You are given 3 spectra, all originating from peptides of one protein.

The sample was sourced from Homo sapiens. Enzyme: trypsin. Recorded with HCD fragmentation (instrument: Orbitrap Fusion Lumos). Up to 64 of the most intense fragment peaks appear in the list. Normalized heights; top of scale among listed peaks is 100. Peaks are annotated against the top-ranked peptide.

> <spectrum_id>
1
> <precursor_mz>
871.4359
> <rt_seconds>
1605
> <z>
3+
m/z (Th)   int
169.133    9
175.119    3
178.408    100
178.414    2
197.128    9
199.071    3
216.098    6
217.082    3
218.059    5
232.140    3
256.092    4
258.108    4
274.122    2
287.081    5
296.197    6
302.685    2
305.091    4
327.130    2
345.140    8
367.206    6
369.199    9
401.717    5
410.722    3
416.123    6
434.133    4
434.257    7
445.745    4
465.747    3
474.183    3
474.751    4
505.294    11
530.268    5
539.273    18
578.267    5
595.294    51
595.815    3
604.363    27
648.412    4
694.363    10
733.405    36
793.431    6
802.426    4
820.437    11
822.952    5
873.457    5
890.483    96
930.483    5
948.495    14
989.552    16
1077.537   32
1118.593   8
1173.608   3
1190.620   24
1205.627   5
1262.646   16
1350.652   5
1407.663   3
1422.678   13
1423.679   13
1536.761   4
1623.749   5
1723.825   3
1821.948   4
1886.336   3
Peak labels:
- y1, 175.119
- y2, 232.140
- y3, 369.199
- y5, 595.294
- y6, 694.363
- y7, 793.431
- y8, 890.483
- y8^2, 445.745
- y9, 989.552
- y10, 1118.593
- y11, 1205.627
- y12, 1262.646
- y13, 1422.678
- b1, 434.257
- b2, 505.294
- b3, 604.363
- b4, 733.405
- b5, 820.437
- b6, 948.495
- b7, 1077.537
- b8, 1190.620
- b9, 1350.652
- b10, 1407.663
- b12, 1623.749
- y5-NH3, 578.267
- y8-NH3, 873.457
- b5-H2O, 802.426
- b6-H2O, 930.483
- int VP-CO, 169.133
- int VP, 197.128
- int ES-H2O, 199.071
- int SQ, 216.098
- int ES, 217.082
- int C[+57.0215]G, 218.059
- int QE, 258.108
- int LC[+57.0215], 274.122
- int C[+57.0215]GS-H2O, 287.081
- int VPV, 296.197
- int C[+57.0215]GS, 305.091
- int ESQ-H2O, 327.130
- int ESQ, 345.140
- int C[+57.0215]GSE, 434.133
- int ESQE, 474.183
- y13 iso1, 1423.679
Matches:
* [+304.2071]-EAVESQELC[+57.0215]GSEVPVVPEHGR (confidence 99%)

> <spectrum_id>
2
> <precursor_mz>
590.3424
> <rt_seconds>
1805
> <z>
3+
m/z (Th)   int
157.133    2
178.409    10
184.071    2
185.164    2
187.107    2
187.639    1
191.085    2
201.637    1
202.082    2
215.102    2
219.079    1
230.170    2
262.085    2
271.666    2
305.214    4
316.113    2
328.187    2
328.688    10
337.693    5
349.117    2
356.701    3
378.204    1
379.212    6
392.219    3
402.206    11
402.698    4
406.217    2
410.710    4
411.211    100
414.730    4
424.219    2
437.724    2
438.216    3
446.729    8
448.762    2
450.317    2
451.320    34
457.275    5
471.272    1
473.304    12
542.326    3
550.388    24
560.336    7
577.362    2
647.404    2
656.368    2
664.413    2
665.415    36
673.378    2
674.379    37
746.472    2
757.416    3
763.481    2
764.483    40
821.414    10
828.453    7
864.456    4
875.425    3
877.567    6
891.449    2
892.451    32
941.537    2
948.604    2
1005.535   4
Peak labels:
- y1, 451.320
- y2, 550.388
- y3, 665.415
- y4, 764.483
- y5, 877.567
- y6, 948.604
- b2, 473.304
- b3, 560.336
- b4, 674.379
- b5, 821.414
- b6, 892.451
- b7, 1005.535
- y3-H2O, 647.404
- y4-H2O, 746.472
- b3-H2O, 542.326
- b4-H2O, 656.368
- b5-CH4SO, 757.416
- b6-CH4SO, 828.453
- b6-NH3, 875.425
- b7-CH4SO, 941.537
- a6, 864.456
- int SN-H2O, 184.071
- int VD-CO, 187.107
- int M[+15.9949]A-CO, 191.085
- int SN, 202.082
- int VD, 215.102
- int M[+15.9949]A, 219.079
- int NM[+15.9949], 262.085
- int IVD, 328.187
- int SNM[+15.9949], 349.117
- intact tag, 305.214
Matches:
* [+304.2071]-PASNM[+15.9949]AIVDVK[+304.2071] (confidence 99%)

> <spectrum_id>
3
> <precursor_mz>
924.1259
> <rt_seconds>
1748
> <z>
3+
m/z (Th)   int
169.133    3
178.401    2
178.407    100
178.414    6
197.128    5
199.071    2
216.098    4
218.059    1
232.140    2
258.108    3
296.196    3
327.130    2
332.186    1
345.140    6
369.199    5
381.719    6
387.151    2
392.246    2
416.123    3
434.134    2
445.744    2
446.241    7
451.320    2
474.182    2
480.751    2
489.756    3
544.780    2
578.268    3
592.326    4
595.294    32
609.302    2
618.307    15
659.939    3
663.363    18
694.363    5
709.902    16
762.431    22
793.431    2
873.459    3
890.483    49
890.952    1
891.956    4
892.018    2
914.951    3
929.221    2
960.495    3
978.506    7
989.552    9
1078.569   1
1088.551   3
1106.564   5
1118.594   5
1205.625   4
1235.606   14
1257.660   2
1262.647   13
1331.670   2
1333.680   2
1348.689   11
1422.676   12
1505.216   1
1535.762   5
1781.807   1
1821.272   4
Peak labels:
- y2, 232.140
- y3, 369.199
- y5, 595.294
- y6, 694.363
- y7, 793.431
- y8, 890.483
- y8^2, 445.744
- y9, 989.552
- y10, 1118.594
- y11, 1205.625
- y12, 1262.647
- y13, 1422.676
- y14, 1535.762
- b1, 392.246
- b3, 592.326
- b4, 663.363
- b5, 762.431
- b7, 978.506
- b8, 1106.564
- b9, 1235.606
- b10, 1348.689
- b14, 1781.807
- y5-NH3, 578.268
- b6-H2O, 873.459
- b7-H2O, 960.495
- b8-H2O, 1088.551
- b10-NH3, 1331.670
- a8, 1078.569
- int VP-CO, 169.133
- int VP, 197.128
- int SQ, 216.098
- int C[+57.0215]G, 218.059
- int QE, 258.108
- int VPV, 296.196
- int ESQ-H2O, 327.130
- int ESQ, 345.140
- int C[+57.0215]GSE, 434.134
- int ESQE, 474.182
Matches:
* [+304.2071]-SAEAVESQELC[+57.0215]GSEVPVVPEHGR (confidence 99%)

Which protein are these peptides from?
Alpha-2-macroglobulin (A2M, Q7SIH1, Bos taurus).